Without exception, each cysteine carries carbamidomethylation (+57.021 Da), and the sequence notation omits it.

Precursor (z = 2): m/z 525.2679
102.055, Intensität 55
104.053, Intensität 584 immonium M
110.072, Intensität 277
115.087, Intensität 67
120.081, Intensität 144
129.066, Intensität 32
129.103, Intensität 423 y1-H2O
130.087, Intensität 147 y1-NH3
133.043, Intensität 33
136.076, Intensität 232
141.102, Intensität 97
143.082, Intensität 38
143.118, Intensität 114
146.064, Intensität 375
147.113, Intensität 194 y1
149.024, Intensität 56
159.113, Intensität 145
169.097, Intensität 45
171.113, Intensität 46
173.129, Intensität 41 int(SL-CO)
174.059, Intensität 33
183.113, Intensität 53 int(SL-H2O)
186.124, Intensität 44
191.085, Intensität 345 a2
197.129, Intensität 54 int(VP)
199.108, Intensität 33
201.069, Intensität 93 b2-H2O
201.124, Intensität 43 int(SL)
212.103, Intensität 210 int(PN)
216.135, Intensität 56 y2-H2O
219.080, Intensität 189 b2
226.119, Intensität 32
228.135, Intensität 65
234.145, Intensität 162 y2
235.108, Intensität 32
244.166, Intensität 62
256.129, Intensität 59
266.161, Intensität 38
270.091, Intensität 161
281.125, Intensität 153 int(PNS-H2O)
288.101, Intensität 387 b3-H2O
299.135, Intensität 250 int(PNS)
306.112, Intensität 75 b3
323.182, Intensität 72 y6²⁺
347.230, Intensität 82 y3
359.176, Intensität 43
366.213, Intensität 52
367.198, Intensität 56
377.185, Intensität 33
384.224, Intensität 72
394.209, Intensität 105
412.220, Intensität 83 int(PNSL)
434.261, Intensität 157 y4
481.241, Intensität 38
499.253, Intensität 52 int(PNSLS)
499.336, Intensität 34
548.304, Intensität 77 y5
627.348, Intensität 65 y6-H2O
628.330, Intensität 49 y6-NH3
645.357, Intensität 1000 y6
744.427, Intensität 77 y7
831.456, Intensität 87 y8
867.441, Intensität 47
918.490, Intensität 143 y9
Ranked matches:
- MSSVPNSLSK	0.99
Modified residues: none
Backbone bonds with an ion: 9 of 9
Protein: DENN domain-containing protein 4C (Dennd4c, A6H8H2)
Residues: 1618-1627
Species: Mus musculus
Observed mass: 1048.521 Da
Order taken from the database: none

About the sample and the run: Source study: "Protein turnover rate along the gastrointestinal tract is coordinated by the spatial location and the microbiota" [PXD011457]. Material from Mus musculus was analysed. Experimental condition: fraction: SAX fraction pH 11. Protease for the digest: trypsin. Peptide fragmentation: HCD.